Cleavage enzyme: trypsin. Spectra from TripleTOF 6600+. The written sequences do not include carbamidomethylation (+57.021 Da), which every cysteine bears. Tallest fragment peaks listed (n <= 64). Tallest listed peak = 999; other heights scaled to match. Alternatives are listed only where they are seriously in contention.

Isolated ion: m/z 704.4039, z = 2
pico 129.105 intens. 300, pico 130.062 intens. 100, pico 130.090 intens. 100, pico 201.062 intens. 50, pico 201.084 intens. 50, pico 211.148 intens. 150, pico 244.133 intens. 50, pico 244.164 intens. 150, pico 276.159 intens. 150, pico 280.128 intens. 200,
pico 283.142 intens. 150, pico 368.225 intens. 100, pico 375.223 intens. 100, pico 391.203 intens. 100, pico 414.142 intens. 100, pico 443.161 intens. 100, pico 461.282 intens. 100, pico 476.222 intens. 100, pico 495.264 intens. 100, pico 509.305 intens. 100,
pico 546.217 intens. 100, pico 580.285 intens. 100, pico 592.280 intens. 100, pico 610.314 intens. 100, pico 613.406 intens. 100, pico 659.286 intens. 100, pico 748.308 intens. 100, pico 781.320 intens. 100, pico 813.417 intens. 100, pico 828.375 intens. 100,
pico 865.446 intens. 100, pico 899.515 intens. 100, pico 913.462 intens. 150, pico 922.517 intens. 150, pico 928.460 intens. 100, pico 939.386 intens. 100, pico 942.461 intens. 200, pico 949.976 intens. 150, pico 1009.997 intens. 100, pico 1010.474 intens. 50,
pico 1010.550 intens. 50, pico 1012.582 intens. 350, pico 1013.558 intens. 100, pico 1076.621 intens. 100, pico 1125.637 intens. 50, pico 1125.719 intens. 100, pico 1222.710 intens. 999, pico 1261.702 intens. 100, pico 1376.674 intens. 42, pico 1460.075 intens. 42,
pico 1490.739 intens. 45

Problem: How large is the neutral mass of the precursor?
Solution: Evaluating 2 × (m/z − 1.00728) gives 1406.793 Da.

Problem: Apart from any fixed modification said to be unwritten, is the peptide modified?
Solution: No, none to report.

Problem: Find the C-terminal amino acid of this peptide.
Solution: Residue: lysine (K).

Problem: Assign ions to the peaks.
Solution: 276.159 = y2; 899.515 = y7; 1012.582 = y8; 1222.710 = y10; 283.142 = b3; 509.305 = b5; 922.517 = b8; 1261.702 = b11

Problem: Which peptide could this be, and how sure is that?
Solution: GQPILYHLPIEK
Conf.: near certain, 99%

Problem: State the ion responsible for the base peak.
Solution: m/z 1222.710 corresponds to y10, i.e. the last 10 residues (PILYHLPIEK), charge 1+.